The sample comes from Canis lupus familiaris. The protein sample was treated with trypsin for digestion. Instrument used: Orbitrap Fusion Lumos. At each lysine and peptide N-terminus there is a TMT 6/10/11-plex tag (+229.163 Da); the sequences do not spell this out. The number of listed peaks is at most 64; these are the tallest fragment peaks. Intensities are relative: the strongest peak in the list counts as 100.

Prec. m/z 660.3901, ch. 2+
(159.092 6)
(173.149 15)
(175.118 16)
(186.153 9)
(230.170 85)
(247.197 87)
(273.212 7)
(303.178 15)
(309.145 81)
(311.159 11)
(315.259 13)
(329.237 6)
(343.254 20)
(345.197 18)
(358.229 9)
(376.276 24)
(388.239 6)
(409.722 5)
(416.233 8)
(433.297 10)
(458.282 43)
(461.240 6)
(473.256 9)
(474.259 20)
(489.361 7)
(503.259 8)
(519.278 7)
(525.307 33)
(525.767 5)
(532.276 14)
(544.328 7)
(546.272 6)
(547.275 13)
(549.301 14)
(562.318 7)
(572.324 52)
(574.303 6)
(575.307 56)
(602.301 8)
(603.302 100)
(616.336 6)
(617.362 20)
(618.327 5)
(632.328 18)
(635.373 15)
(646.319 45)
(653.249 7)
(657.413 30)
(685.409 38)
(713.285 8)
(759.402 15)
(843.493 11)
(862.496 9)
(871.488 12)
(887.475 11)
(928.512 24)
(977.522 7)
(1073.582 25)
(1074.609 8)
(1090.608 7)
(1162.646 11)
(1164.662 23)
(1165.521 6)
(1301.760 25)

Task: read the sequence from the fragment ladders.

From precursor m/z 660.3901 and charge 2+, the neutral mass comes to 1318.766 Da.

Take water plus a proton (19.018) as the start and read the y series from the C-terminus:
y1 376.276: +357.258 = K(+229.16)
y2 433.297: +57.021 = G
y(n) 635.373: +202.076 = a gap that fits A + M, or C + V, or D + S, or T + T (order open)
y(n) 862.496: +227.123 = a gap that fits A + R, or L/I + N, or Q + V (order open)
y(n) 977.522: +115.026 = D
Delta (MH+ - last y): 342.25 = L/I with the terminal +229.16

b-ion ladder, read starting at the N-terminus, from a single proton (1.007):
b1 343.254: +342.247 = L/I with the terminal +229.16
b2 458.282: +115.028 = D
b3 572.324: +114.042 = N
b4 685.409: +113.085 = L/I
b(n) 887.475: +202.066 = a gap that fits A + M, or C + V, or D + S (order open)
End of the b ladder to MH+ - H2O: 414.29 = a gap that fits G + K(+229.16) (order open)

From these steps alone: LDNL[gap 202.066]GK. L = Leu or Ile.

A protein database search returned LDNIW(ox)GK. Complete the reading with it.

W(ox) accounts for the 202.066 gap (calc. 202.074).
Whole peptide: calculated 1318.765 Da, measured 1318.766.

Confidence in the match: highly likely
Peak assignments: 159.092 (Imm-W); 230.170 (whole tag); 315.259 (a(1)); 343.254 (b(1)); 376.276 (y(1)); 433.297 (y(2)); 458.282 (b(2)); 544.328 (a(3)); 572.324 (b(3)); 617.362 (y(3)-H2O); 635.373 (y(3)); 657.413 (a(4)); 685.409 (b(4)); 862.496 (y(5)); 887.475 (b(5)); 977.522 (y(6))